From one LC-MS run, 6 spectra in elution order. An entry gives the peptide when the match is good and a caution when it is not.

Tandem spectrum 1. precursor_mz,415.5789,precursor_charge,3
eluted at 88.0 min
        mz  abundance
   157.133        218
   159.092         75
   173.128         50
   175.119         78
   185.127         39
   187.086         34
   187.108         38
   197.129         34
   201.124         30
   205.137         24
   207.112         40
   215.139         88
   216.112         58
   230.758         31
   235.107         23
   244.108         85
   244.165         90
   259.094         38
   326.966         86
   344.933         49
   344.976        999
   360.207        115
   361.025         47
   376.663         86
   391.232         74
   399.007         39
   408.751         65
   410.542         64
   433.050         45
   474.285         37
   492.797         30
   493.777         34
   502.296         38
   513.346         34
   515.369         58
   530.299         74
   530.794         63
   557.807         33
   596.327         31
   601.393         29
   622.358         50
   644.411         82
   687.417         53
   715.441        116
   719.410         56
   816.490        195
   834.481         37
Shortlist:
* ALGWTAEVLKR selected as M+1 - 99%
Protein: DUF2795 domain-containing protein (aq_600, O66859)
Observed mass: 1243.715 Da (M+1 peak)
Fragment matches: a2 (157.13) | W immonium (159.09) | y1 (175.12) | b2 (185.13) | y7++ (408.75) | y4 (515.37) | y9++ (530.30) | precursor++ (622.36) | y5 (644.41) | y6 (715.44) | y7 (816.49)

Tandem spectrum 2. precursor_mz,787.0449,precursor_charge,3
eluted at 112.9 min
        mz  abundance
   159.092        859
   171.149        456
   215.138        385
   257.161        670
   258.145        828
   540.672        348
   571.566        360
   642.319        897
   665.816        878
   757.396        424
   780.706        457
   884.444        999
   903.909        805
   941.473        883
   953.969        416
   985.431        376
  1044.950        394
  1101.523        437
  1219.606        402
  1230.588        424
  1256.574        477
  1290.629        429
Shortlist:
* RELENLEGWEFC[Carbamidomethyl]KDYIQK selected as M+2 - 90%
Protein: Putative pterin-4-alpha-carbinolamine dehydratase (aq_049, O66462)
Observed mass: 2358.113 Da (M+2 peak)
Fragment matches: W immonium (159.09) | y2-H2O (257.16) | y2-NH3 (258.15) | b5 (642.32) | precursor-NH3+++ (780.71) | b7 (884.44) | b14++ (903.91) | b8 (941.47) | b15++ (985.43) | y8 (1101.52) | y9 (1230.59) | b10 (1256.57)

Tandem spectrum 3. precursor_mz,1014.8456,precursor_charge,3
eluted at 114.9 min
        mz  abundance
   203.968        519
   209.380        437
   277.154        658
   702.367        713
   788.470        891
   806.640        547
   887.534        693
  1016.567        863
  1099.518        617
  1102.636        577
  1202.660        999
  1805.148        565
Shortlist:
* IYLSTRPEYSIGSDEQWEVSQNALKK selected as M+1 - 60%
* another sequence or form - 40%
Observed mass: 3041.515 Da (M+1 peak)
Fragment matches: b2 (277.15) | y7 (788.47) | y8 (887.53) | y9 (1016.57) | y10 (1202.66)

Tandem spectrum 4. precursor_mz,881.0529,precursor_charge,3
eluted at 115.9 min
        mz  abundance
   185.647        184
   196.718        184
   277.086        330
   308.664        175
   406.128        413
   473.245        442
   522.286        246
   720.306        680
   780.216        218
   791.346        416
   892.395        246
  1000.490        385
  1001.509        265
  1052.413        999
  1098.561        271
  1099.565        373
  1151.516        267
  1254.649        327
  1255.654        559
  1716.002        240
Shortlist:
* FKEYLFGC[Carbamidomethyl]LNC[Carbamidomethyl]GVC[Carbamidomethyl]TASC[Carbamidomethyl]PSNR selected as M+1 - 55%
* another sequence or form - 45%
Observed mass: 2640.137 Da (M+1 peak)
Fragment matches: y4 (473.25) | y6 (720.31) | y7 (791.35) | y8 (892.40) | y9 (1052.41)

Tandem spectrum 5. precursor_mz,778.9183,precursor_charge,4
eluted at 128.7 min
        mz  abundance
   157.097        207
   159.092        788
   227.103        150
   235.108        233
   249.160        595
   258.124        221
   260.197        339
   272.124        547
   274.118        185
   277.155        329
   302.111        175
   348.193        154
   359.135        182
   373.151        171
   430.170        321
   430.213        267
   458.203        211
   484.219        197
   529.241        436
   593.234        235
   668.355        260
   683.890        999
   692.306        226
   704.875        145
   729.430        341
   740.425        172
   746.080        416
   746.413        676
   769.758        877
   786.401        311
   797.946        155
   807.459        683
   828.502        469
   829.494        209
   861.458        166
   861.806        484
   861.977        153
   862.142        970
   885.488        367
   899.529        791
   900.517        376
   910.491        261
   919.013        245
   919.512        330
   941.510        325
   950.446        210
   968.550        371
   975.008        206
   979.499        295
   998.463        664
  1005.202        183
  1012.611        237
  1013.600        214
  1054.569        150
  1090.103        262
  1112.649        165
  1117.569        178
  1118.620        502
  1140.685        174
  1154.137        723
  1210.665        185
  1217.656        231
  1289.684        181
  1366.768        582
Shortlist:
* VGDWAYIAGGSVVNKDIPEGALAVSRPELK selected as M+1 - 99%
Protein: Bifunctional protein GlmU (glmU, O66863)
Observed mass: 3111.644 Da (M+1 peak)
Fragment matches: b2 (157.10) | W immonium (159.09) | internal PE (227.10) | internal AY (235.11) | internal YI-CO (249.16) | internal WA (258.12) | y2 (260.20) | b3 (272.12) | internal DW-CO (274.12) | internal YI (277.16) | internal DW (302.11) | internal AYI (348.19) | internal GDW (359.14) | internal DWA (373.15) | internal GDWA (430.17) | b4 (458.20) | b5 (529.24) | y13++ (683.89) | b6 (692.31) | y6 (729.43) | y14++ (740.43) | y22+++ (746.08) | y22+++ iso1 (746.41) | y23+++ (769.76) | y15++ (797.95) | y24+++ (807.46) | y7 (828.50) | y25+++ (861.81) | y16++ (861.98) | y25+++ iso1 (862.14) | y26+++ (885.49) | y8 (899.53) | y17-NH3++ (910.49) | y17++ (919.01) | y17++ iso1 (919.51) | y18++ (968.55) | y9 (1012.61) | y21++ (1090.10) | y22++ (1118.62) | y11 (1140.69) | y23++ (1154.14) | y24++ (1210.67) | y13 (1366.77)

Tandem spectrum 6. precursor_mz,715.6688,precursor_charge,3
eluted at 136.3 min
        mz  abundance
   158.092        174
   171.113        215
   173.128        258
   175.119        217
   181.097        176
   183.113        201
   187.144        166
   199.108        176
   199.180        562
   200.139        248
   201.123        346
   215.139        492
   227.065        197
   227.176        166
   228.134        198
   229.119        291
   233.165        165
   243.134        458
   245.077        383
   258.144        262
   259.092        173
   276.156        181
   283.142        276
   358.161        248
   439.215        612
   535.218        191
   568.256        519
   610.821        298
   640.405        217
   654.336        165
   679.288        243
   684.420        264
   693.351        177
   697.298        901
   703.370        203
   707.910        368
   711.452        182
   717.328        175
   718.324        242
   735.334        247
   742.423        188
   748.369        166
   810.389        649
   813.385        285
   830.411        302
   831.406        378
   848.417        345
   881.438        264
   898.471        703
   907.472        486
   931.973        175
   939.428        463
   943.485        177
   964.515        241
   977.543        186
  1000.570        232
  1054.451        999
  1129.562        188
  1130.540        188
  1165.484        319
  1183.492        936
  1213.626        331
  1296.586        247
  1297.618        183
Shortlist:
* VTFNGDTLLEDELEEYEK selected as M+1 - 99%
Protein: Phosphoribosylformylglycinamidine synthase subunit PurL (purL, O67691)
Observed mass: 2143.985 Da (M+1 peak)
Fragment matches: a2 (173.13) | b2-H2O (183.11) | internal TL-CO (187.14) | internal LL-CO (199.18) | b2 (201.12) | internal TL (215.14) | internal ED-H2O (227.07) | internal LL (227.18) | internal LE (243.13) | internal ED (245.08) | y2-H2O (258.14) | internal EE (259.09) | y2 (276.16) | internal LED (358.16) | y3 (439.22) | y4 (568.26) | y5-H2O (679.29) | y5 (697.30) | b7-H2O (717.33) | b7 (735.33) | y6 (810.39) | y13++ (813.39) | b8-H2O (830.41) | b8 (848.42) | y7 (939.43) | b9-H2O (943.49) | y8 (1054.45) | y9-H2O (1165.48) | y9 (1183.49) | y10 (1296.59)

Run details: Organism: Aquifex aeolicus. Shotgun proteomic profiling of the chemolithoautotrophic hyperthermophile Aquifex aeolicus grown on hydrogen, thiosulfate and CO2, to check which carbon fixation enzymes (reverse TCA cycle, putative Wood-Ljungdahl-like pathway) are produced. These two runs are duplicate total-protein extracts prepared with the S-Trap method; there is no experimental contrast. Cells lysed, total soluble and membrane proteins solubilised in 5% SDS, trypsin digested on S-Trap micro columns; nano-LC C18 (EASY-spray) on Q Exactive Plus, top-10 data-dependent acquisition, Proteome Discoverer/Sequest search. Conditions of this sample: strain: VF5; material: cells; medium: SME mineral medium with H2/CO2 and thiosulfate; time: late exponential phase; extract: soluble fraction. Protease: trypsin. Acquired with HCD fragmentation.